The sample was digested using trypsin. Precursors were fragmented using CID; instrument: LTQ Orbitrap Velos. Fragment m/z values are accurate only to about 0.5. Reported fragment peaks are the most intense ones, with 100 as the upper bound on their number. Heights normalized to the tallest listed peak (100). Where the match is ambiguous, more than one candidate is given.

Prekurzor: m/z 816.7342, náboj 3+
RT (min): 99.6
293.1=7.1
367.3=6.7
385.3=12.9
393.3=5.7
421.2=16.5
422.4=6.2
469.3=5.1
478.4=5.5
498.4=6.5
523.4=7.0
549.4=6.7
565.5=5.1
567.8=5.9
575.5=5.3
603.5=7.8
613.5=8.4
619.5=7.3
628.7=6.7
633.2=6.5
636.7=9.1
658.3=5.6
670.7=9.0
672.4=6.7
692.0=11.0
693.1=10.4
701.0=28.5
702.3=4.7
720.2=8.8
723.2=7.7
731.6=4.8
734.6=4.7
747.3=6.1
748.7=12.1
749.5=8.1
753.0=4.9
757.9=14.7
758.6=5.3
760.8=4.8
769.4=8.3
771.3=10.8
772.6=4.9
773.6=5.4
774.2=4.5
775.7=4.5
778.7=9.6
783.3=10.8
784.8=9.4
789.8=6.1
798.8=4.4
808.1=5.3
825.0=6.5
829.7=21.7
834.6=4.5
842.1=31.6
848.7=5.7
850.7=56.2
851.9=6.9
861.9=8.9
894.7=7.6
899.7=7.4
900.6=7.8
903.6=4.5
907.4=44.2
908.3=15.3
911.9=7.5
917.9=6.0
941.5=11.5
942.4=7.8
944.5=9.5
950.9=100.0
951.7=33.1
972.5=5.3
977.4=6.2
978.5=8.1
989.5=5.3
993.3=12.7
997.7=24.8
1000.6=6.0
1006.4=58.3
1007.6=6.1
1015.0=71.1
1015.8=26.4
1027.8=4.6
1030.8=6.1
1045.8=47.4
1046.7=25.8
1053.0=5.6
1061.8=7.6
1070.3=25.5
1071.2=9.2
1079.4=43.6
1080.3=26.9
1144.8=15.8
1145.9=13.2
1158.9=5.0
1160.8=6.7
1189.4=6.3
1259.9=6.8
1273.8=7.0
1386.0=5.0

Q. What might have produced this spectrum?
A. AGYEQSLSVLQQVTDESDIHTK
Match probability: 99%

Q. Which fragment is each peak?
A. 385.3: y3, 498.4: y4, 613.5: y5, 829.7: y7, 944.5: y8, 1045.8: y9, 1144.8: y10, 701.0: y12++, 757.9: y13++, 850.7: y15++, 907.4: y16++, 950.9: y17++, 1015.0: y18++, 1079.4: y19++, 1160.8: y20++, 1189.4: y21++, 421.2: b4, 549.4: b5, 692.0: y12-H2O++, 748.7: y13-H2O++, 1070.3: y19-H2O++, 619.5: b6-NH3, 731.6: b7-H2O, 1030.8: b10-H2O, 422.4: b4 isotope, 1046.7: y9 isotope, 1145.9: y10 isotope